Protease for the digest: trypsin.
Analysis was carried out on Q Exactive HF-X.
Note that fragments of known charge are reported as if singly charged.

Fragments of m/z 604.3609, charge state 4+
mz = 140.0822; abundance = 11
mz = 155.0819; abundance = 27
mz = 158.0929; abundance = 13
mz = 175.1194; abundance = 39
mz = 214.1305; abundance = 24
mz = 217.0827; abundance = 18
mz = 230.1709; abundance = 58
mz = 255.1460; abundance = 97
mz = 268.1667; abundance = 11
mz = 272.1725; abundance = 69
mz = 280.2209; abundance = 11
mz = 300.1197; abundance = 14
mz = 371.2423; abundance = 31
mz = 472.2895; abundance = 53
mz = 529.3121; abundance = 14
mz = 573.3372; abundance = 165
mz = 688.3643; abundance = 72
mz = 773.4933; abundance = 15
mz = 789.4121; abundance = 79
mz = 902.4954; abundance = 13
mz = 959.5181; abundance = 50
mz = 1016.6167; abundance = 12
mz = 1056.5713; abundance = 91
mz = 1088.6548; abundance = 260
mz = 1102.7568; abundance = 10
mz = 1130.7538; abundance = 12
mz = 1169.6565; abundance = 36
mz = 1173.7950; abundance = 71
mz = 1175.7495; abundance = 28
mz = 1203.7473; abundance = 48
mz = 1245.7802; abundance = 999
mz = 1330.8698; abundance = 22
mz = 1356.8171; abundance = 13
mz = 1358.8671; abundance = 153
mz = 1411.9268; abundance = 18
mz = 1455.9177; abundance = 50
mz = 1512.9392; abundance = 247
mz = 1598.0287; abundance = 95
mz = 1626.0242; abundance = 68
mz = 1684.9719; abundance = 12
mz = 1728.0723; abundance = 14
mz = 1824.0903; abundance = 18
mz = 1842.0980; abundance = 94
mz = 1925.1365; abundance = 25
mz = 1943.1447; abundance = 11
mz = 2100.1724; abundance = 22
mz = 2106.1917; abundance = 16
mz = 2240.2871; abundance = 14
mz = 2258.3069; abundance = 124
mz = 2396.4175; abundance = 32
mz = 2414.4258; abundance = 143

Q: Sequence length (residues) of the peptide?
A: 16 amino acid residues.

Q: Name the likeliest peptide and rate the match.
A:
* (tmt)-K(tmt)GEK(tmt)DIPGLTDTTVPR, 99%

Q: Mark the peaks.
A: 155.0819 -> internal PG, 158.0929 -> y1-NH3, 175.1194 -> y1, 217.0827 -> internal TD, 230.1709 -> intact tag, 255.1460 -> y2-NH3, 268.1667 -> internal IPG, 272.1725 -> y2, 371.2423 -> y3, 472.2895 -> y4, 573.3372 -> y5, 688.3643 -> y6, 773.4933 -> b3, 789.4121 -> y7, 902.4954 -> y8, 959.5181 -> y9, 1056.5713 -> y10, 1102.7568 -> a4, 1130.7538 -> b4, 1169.6565 -> y11, 1245.7802 -> b5, 1330.8698 -> a6, 1358.8671 -> b6, 1455.9177 -> b7, 1512.9392 -> b8, 1598.0287 -> a9, 1626.0242 -> b9, 1824.0903 -> b11-H2O, 1842.0980 -> b11, 1925.1365 -> b12-H2O, 1943.1447 -> b12, 2414.4258 -> p